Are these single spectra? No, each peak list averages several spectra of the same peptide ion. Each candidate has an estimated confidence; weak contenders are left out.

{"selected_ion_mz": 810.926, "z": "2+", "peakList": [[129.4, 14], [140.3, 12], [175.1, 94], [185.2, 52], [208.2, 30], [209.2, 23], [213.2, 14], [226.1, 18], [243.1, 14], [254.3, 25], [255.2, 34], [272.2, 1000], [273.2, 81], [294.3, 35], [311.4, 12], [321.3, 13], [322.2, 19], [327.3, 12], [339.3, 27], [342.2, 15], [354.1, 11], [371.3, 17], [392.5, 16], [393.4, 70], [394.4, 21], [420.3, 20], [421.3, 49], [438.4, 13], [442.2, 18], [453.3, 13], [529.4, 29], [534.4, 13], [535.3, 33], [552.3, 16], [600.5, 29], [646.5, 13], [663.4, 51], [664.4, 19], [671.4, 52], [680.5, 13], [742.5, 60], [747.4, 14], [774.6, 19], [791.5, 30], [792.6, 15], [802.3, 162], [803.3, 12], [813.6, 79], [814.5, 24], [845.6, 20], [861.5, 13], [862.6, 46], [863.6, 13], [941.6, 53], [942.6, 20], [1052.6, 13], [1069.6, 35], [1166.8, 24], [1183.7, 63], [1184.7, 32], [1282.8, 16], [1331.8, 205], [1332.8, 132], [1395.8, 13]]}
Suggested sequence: QPLVNQQAAAAAADPR
Confidence: 99%
Bond coverage: 11 of 15
Fragment matches: 175.1 (y1), 272.2 (y2), 529.4 (y5), 600.5 (y6), 671.4 (y7), 742.5 (y8), 813.6 (y9), 941.6 (y10), 1069.6 (y11), 1183.7 (y12), 339.3 (b3), 254.3 (y2-H2O), 255.2 (y2-NH3), 1166.8 (y12-NH3), 208.2 (b2-H2O), 421.3 (b4-NH3), 535.3 (b5-NH3), 663.4 (b6-NH3), 791.5 (b7-NH3), 862.6 (b8-NH3), 1331.8 (b14-H2O), 802.3 (parent-H2O 2+), 664.4 (b6-NH3 13C), 792.6 (b7-NH3 13C), 814.5 (y9 13C), 863.6 (b8-NH3 13C), 942.6 (y10 13C), 1184.7 (y12 13C), 1332.8 (b14-H2O 13C)

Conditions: In terms of species, the sample is from Zea mays. Fragmentation mode: HCD. Fragment m/z values are accurate only to about 0.5.